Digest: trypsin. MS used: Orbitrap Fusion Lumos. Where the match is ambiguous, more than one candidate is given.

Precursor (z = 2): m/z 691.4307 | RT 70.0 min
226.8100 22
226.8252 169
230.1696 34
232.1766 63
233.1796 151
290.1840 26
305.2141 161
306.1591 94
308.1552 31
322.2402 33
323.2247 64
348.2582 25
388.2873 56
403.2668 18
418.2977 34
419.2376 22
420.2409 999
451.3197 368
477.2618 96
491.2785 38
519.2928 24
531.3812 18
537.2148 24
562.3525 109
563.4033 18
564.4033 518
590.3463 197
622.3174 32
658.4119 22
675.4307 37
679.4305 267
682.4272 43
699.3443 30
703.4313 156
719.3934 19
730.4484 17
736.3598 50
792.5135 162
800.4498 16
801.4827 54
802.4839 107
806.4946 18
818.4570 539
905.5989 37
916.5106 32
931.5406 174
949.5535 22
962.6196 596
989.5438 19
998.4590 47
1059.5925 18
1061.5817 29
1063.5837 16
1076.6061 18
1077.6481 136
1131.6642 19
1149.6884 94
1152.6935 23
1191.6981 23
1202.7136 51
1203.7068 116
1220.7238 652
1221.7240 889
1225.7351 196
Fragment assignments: y1 +K[TMTpro] at 451.3197; y2 +L at 564.4033; y3 +D at 679.4305; y4 +I at 792.5135; y5 +I at 905.5989; y6 +G at 962.6196; b1 +[TMTpro]-N[Deamidated] at 420.2409; b2 +G at 477.2618; b3 +I at 590.3463; b4 +I at 703.4313; b5 +D at 818.4570; b6 +L at 931.5406; b5-H2O at 800.4498; a3 at 562.3525; a4 at 675.4307; prec-H2O^2+ at 682.4272; intact tag at 305.2141
Putative peptide: [TMTpro]-N[Deamidated]GIIDLK[TMTpro] (very high)
PTMs: a TMTpro tag on the N-terminus, deamidation on N1 and a TMTpro tag on K7
Chemical formula: C50[13C]14H110N10[15N]4O18
Calculated mass: 1380.8474 Da
Precursor error: -0.4 ppm
Bond coverage: 6 of 6
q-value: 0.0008